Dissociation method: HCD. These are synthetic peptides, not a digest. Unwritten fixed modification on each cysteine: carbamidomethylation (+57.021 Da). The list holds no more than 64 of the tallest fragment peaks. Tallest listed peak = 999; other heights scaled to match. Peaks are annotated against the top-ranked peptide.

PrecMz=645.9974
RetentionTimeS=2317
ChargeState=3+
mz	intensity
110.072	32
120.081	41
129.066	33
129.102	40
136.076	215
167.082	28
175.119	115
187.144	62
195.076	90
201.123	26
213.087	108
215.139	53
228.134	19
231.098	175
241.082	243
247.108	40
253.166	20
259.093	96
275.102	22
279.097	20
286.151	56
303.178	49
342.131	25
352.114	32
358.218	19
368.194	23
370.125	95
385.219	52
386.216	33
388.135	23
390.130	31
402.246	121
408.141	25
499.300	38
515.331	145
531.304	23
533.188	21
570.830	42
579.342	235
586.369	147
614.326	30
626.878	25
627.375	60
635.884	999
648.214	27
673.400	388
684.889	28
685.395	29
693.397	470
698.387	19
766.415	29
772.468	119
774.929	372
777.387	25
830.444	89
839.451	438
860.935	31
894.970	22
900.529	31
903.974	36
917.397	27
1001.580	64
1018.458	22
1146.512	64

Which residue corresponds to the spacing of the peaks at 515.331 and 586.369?
Gap 71.038: alanine (A), residue mass 71.037.

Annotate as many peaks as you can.
Y immonium (136.076) | y1 (175.119) | int. QV (228.134) | a2 (231.098) | b2-H2O (241.082) | b2 (259.093) | int. YD (279.097) | y2-NH3 (286.151) | y2 (303.178) | b3-H2O (370.125) | y3-NH3 (385.219) | int. RTQ (386.216) | b3 (388.135) | int. EYD-H2O (390.130) | y3 (402.246) | int. EYD (408.141) | int. IRTQ (499.300) | y4 (515.331) | b4-H2O (533.188) | y10-NH3^2 (570.830) | y10^2 (579.342) | y5 (586.369) | y11-H2O^2 (626.878) | y11-NH3^2 (627.375) | y11^2 (635.884) | b5-H2O (648.214) | y6 (673.400) | y12-NH3^2 (684.889) | y12-NH3^2 iso1 (685.395) | y12^2 (693.397) | y13-NH3^2 (766.415) | y7 (772.468) | y13^2 (774.929) | y14-H2O^2 (830.444) | y14^2 (839.451) | y15-H2O^2 (894.970) | y8 (900.529) | y15^2 (903.974) | b7-H2O (917.397) | y9 (1001.580) | b8-H2O (1018.458) | b9-H2O (1146.512)

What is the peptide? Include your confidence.
EEEYDIRTQVSAIVQR
How sure: very strong